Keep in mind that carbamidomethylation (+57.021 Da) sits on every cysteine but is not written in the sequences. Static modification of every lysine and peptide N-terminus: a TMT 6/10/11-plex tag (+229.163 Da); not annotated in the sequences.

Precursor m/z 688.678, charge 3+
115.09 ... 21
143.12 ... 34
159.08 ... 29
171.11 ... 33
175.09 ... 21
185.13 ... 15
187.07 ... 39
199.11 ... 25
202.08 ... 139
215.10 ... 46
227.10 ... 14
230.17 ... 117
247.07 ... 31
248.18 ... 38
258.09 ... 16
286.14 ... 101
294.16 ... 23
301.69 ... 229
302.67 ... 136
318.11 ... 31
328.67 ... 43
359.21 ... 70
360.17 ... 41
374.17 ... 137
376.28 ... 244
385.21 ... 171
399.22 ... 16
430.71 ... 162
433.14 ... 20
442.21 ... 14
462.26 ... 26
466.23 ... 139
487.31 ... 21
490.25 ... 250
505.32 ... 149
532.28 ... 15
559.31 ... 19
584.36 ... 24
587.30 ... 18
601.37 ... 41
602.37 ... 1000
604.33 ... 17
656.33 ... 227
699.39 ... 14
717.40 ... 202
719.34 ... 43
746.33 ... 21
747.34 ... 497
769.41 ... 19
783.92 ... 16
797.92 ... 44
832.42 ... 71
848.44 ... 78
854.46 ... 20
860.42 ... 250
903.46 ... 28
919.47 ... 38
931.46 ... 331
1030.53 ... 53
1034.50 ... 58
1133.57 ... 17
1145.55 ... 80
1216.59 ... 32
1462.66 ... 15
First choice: EMPCLAVDAMDPEK
Confidence in the match: near certain, 99%
Mods: only the fixed ones
Chemical formula: C82[13C]8H148N18[15N]2O28S3
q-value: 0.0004
Specificity: one end was not made by the enzyme
Order taken from the database: none
Assigned peaks: 143.12 -> AV-CO internal | 159.08 -> DA-CO internal | 171.11 -> AV internal | 185.13 -> LA internal | 187.07 -> DA internal | 199.11 -> PE-CO internal | 215.10 -> VD internal | 227.10 -> PE internal | 230.17 -> whole tag | 247.07 -> MD internal | 258.09 -> PC internal | 286.14 -> AVD internal | 301.69 -> y3++ | 318.11 -> DAM internal | 359.21 -> b1 | 376.28 -> y1 | 399.22 -> LAVD internal | 433.14 -> DAMD internal | 442.21 -> PCLA internal | 462.26 -> a2 | 487.31 -> y2-H2O | 490.25 -> b2 | 505.32 -> y2 | 559.31 -> a3 | 584.36 -> y3-H2O | 587.30 -> b3 | 602.37 -> y3 | 699.39 -> y4-H2O | 717.40 -> y4 | 719.34 -> a4 | 747.34 -> b4 | 832.42 -> a5 | 848.44 -> y5 | 860.42 -> b5 | 903.46 -> a6 | 919.47 -> y6 | 931.46 -> b6 | 1030.53 -> b7 | 1034.50 -> y7 | 1133.57 -> y8 | 1145.55 -> b8 | 1216.59 -> b9 | 1462.66 -> b11

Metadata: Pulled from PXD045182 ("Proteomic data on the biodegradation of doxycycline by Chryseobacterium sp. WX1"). In terms of species, the sample is from Chryseobacterium sp. P567. Enzyme used for proteolysis: trypsin. Note that the data were acquired on Orbitrap Exploris 480 with HCD fragmentation.